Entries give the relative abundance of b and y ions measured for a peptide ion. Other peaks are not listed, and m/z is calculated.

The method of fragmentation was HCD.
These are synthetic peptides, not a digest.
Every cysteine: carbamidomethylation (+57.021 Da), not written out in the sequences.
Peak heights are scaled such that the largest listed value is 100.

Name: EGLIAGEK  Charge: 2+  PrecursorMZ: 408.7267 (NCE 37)
147.113 43 y1
187.071 19 b2
259.153 3 y5++
276.155 12 y2
300.155 2 b3
333.177 51 y3
344.205 1 y7++
404.214 100 y4
484.277 1 b5
517.298 23 y5
541.298 1 b6
630.382 2 y6
687.404 2 y7

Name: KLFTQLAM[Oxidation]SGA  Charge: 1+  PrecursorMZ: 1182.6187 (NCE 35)
147.076 2 y2
234.108 5 y3
242.186 12 b2
381.144 21 y4
389.255 29 b3
452.181 15 y5
618.361 62 b5
693.324 8 y7
731.445 98 b6
794.371 5 y8
802.482 100 b7
941.440 3 y9
949.518 18 b8
1036.550 11 b9
1093.571 5 b10

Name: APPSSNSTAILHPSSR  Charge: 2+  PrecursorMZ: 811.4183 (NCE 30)
169.097 25 b2
266.150 2 b3
446.236 43 y4
554.257 2 b6
583.295 23 y5
641.289 2 b7
696.379 15 y6
727.373 20 y14++
775.900 100 y15++
809.463 8 y7
813.374 2 b9
880.500 9 y8
926.458 7 b10
981.548 9 y9
1039.542 6 b11
1068.580 9 y10
1176.601 18 b12
1182.623 7 y11
1269.655 5 y12
1356.687 5 y13
1453.739 50 y14

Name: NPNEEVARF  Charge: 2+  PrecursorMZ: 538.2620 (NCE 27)
166.086 5 y1
212.103 17 b2
322.187 9 y2
326.146 4 b3
393.224 32 y3
432.714 4 y7++
455.723 7 b8++
481.241 100 y8++
492.293 22 y4
584.231 1 b5
621.336 28 y5
683.299 4 b6
750.378 39 y6
864.421 33 y7
961.474 2 y8

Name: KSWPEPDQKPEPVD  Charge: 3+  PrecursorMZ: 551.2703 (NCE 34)
134.045 100 y1
216.134 12 b2
233.113 8 y2
250.137 2 b4++
314.658 3 b5++
330.166 27 y3
402.214 48 b3
459.209 1 y4
499.266 15 b4
512.751 12 y9++
548.775 3 b9++
556.261 9 y5
597.301 8 b10++
628.309 44 b5
661.822 66 b11++
684.356 6 y6
710.349 11 b12++
759.883 3 b13++
812.415 3 y7
840.389 11 b7
927.442 3 y8
968.447 7 b8
1024.495 5 y9
1096.542 5 b9

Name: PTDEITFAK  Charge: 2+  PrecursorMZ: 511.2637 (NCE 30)
147.113 49 y1
199.108 25 b2
218.150 10 y2
365.218 10 y3
443.177 19 b4
466.266 16 y4
579.350 10 y5
708.393 13 y6
823.420 65 y7
924.467 100 y8

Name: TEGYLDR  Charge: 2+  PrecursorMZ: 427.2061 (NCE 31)
175.119 26 y1
231.098 23 b2
283.650 2 y4++
288.119 7 b3
290.146 8 y2
403.230 14 y3
566.293 12 y4
623.315 100 y5
752.357 15 y6

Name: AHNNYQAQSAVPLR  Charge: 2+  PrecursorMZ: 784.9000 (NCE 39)
175.119 28 y1
209.103 100 b2
288.203 2 y2
323.146 20 b3
385.256 42 y3
437.189 9 b4
484.324 8 y4
555.361 7 y5
600.253 7 b5
642.393 15 y6
728.311 4 b6
749.381 1 y13++
770.452 13 y7
799.348 2 b7
841.489 27 y8
927.407 1 b8
969.548 24 y9
1014.439 1 b9
1085.476 1 b10
1132.611 15 y10
1246.654 16 y11
1360.697 30 y12

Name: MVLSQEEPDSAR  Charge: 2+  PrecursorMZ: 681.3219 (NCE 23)
175.119 4 y1
231.116 80 b2
246.156 3 y2
333.188 6 y3
344.200 37 b3
431.232 15 b4
466.209 11 y8++
509.725 11 y9++
545.268 67 y5
559.291 11 b5
566.267 100 y10++
615.802 9 y11++
674.310 41 y6
688.333 14 b6
803.353 55 y7
817.376 20 b7
931.412 32 y8
1018.444 86 y9
1029.456 2 b9
1116.488 2 b10
1131.528 61 y10
1187.525 2 b11
1230.596 2 y11

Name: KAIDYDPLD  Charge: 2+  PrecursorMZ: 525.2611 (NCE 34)
134.045 19 y1
200.139 2 b2
247.129 5 y2
296.160 1 b5++
313.223 7 b3
344.182 14 y3
353.674 5 b6++
402.200 17 b7++
428.250 8 b4
459.209 3 y4
591.314 19 b5
706.341 100 b6
803.393 18 b7
916.477 5 b8

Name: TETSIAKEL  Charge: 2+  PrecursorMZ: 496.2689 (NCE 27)
132.102 9 y1
231.098 98 b2
261.145 3 y2
287.184 1 y5++
330.700 1 y6++
332.145 13 b3
381.224 4 y7++
389.239 23 y3
419.177 4 b4
430.722 4 b8++
445.745 1 y8++
460.277 36 y4
532.261 2 b5
573.361 19 y5
603.298 2 b6
660.393 34 y6
731.393 2 b7
761.440 100 y7
860.436 11 b8
890.483 4 y8

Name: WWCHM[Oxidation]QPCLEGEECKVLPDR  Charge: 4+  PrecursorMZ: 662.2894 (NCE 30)
175.119 41 y1
373.166 20 b2
387.199 85 y3
444.242 17 y7++
500.283 48 y4
567.936 53 y14+++
599.351 48 y5
601.795 47 y10++
666.317 55 y11++
722.859 47 y12++
727.446 19 y6
758.664 50 y18+++
802.874 27 y13++
820.690 26 y19+++
851.400 100 y14++
945.349 21 b6

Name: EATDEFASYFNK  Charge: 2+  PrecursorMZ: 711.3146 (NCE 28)
147.113 45 y1
201.087 26 b2
261.156 35 y2
302.135 9 b3
408.224 44 y3
571.287 31 y4
658.320 86 y5
729.357 100 y6
876.425 94 y7
1005.468 36 y8
1120.495 31 y9
1221.542 28 y10